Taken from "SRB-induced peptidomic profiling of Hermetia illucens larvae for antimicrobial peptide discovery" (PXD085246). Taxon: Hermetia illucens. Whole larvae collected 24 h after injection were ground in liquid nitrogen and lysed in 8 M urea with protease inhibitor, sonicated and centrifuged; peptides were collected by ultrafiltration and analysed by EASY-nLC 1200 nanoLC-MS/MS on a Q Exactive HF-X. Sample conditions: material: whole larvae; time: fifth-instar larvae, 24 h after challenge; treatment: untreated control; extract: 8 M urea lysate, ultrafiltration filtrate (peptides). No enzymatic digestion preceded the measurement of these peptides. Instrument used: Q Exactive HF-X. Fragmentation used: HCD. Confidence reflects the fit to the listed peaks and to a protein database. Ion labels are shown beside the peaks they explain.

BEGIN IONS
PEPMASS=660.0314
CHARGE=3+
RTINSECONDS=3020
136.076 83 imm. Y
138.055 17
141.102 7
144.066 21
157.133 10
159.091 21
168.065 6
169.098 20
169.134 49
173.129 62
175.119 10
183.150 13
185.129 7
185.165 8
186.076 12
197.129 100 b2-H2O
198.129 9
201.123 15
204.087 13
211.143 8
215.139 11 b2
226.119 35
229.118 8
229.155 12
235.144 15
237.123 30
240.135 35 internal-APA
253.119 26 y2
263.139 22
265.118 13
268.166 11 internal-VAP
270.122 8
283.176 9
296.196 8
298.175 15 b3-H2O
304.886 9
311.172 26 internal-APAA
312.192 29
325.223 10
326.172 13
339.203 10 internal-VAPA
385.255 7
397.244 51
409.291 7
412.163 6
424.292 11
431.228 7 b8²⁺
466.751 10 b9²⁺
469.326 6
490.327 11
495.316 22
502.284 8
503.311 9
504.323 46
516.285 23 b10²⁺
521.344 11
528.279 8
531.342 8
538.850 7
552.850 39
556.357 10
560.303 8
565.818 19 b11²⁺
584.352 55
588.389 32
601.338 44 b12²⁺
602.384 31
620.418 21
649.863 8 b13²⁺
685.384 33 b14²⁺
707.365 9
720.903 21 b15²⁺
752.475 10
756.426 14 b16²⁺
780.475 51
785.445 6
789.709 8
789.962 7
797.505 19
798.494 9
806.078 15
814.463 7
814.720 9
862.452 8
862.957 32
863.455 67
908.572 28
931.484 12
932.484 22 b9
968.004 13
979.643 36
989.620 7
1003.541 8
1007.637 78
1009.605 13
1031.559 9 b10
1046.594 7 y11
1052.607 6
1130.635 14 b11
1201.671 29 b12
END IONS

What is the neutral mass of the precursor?
Applying (m/z − 1.00728) × 3 yields 1977.072 Da.

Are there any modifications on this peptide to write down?
No modification to report.

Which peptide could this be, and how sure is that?
1. ITTLHHTGAVVAPAAAITYA [99%]